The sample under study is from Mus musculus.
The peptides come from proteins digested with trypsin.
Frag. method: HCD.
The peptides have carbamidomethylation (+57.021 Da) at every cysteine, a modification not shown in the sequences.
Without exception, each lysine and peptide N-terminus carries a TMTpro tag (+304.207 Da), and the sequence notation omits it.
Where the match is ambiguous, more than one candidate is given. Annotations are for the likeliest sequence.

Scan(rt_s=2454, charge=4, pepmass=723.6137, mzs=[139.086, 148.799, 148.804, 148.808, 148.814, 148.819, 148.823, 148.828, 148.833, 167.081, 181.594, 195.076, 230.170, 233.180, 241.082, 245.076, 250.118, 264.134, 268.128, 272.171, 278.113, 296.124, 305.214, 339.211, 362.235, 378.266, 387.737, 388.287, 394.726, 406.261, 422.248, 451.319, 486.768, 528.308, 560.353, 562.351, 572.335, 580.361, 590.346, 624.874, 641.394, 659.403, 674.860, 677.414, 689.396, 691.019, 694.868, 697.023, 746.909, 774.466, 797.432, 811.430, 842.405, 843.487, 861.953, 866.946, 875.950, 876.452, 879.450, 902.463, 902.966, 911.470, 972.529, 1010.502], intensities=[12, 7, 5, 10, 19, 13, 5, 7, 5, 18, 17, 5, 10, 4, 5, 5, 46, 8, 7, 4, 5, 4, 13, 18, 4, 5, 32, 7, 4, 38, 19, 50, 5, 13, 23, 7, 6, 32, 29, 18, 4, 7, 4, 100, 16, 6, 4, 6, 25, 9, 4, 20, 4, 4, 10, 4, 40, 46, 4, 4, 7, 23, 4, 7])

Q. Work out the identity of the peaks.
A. y1 (451.319), y2 (580.361), y3 (677.414), y3++ (339.211), y4 (774.466), y4++ (387.737), b1 (406.261), b3 (590.346), b5++ (560.353), b6++ (624.874), b7++ (689.396), b8++ (746.909), b9++ (811.430), b10++ (875.950), b11++ (911.470), y3-H2O (659.403), y5-H3PO4 (843.487), y5-H3PO4++ (422.248), y6-H3PO4 (972.529), y6-H3PO4++ (486.768), b3-H2O (572.335), b10-H2O++ (866.946), b11-H2O++ (902.463), b13-H3PO4++ (1010.502), a1 (378.266), a3 (562.351), ED internal (245.076), whole tag (305.214), b10++ M+1 (876.452), b11-H2O++ M+1 (902.966)

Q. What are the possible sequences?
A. TPSPKEEDEEAES[+79.9663]PPEK
Chance of being right: 99%

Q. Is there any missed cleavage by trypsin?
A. The enzyme failed to cut after K5, giving a count of 1.

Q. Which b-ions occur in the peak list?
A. b1, b3, b5, b6, b7, b8, b9, b10 and b11.

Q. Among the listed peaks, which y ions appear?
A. y1, y2, y3 and y4.